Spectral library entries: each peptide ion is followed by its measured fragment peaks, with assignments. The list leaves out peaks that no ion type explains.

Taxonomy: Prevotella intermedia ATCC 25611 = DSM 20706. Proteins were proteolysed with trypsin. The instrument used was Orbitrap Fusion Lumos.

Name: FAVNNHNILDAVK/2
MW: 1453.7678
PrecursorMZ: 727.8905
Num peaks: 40
120.080 37 imm F
129.102 32 y1-H2O
130.086 33 y1-NH3
147.112 90 y1
171.111 7 int(AV)
191.117 29 a2
214.118 9 int(VN)
219.112 100 b2
228.170 7 y2-H2O
246.181 43 y2
317.218 57 y3
318.181 15 b3
366.151 10 int(NNH)
432.245 26 y4
455.259 11 y8++
545.329 33 y5
546.266 8 b5
569.303 41 y10++
569.789 42 b10++
605.304 13 b11++
610.325 8 y11-NH3++
618.837 71 y11++
654.355 33 y12++
655.329 14 a6
658.412 13 y6
666.297 10 b6-NH3
683.324 19 b6
719.376 81 precursor-NH3++
772.456 43 y7
780.342 9 b7-NH3
797.369 28 b7
909.513 54 y8
910.450 37 b8
1121.539 20 b10-NH3
1137.599 55 y10
1138.572 57 b10
1192.568 16 b11-NH3
1209.597 64 b11
1236.664 17 y11
1308.668 20 b12
Confidence: 99%

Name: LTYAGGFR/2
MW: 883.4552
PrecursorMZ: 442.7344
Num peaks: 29
86.096 59 imm L/I
120.080 7 imm F
136.075 68 imm Y
158.092 4 y1-NH3
175.118 13 y1
187.144 39 a2
197.128 8 b2-H2O
207.112 12 int(YA-CO)
215.139 17 b2
235.107 4 int(YA)
237.123 14 int(TY-CO)
247.107 3 int(TY-H2O)
262.118 3 int(GGF)
265.118 5 int(TY)
305.161 8 y2-NH3
335.669 3 y6++
336.154 2 int(TYA)
349.149 3 int(YAGG)
360.191 9 b3-H2O
362.181 3 y3-NH3
379.209 5 y3
418.220 3 y4-H2O
419.203 9 y4-NH3
436.230 47 y4
490.240 5 y5-NH3
507.267 62 y5
653.304 6 y6-NH3
670.330 100 y6
771.377 33 y7
Confidence: 99%

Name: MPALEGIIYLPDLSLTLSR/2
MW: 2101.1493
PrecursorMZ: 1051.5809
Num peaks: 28
169.097 15 int(PA)
175.118 6 y1
229.101 6 b2
282.127 12 b3-H2O
282.181 25 int(PAL)
300.137 42 b3
300.155 10 int(LEG)
385.227 13 a4
411.224 14 int(PALE)
413.221 9 b4
468.245 22 int(PALEG)
476.284 8 y4
542.265 8 b5
581.329 25 int(PALEGI)
599.285 19 b6
676.398 7 y6
684.375 21 a7
712.370 15 b7
789.483 45 y7
825.455 8 b8
1001.562 100 y9
1114.643 32 y10
1277.708 80 y11
1390.791 84 y12
1503.877 15 y13
1560.899 42 y14
1689.943 31 y15
1874.051 8 y17
Confidence: 99%

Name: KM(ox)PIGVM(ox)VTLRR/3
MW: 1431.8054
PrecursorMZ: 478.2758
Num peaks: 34
101.107 1 a1
112.087 1 imm R-NH3
175.119 10 y1
212.139 22 b2-CH4SO
258.127 2 b2-H2O
259.111 5 b2-NH3
268.165 3 int(PIG)
276.137 8 b2
367.234 1 int(PIGV)
386.565 4 y10+++
435.580 1 y11+++
442.277 6 y8-CH4SO++
456.942 15 precursor-CH4SO+++
472.600 4 precursor-NH3+++
474.276 7 y8++
498.818 2 y9-CH4SO++
528.325 2 y4-NH3
530.817 5 y9++
543.294 1 b5
545.349 1 y4
547.345 100 y10-CH4SO++
570.338 3 y10-H2O++
570.833 6 y10-NH3++
579.344 82 y10++
620.862 22 y11-CH4SO++
627.394 3 y5-NH3
642.363 2 b6
644.417 2 y5
652.861 6 y11++
727.453 2 y6-CH4SO
791.449 1 y6
883.543 2 y8-CH4SO
930.521 2 y8-NH3
947.544 1 y8
Confidence: 99%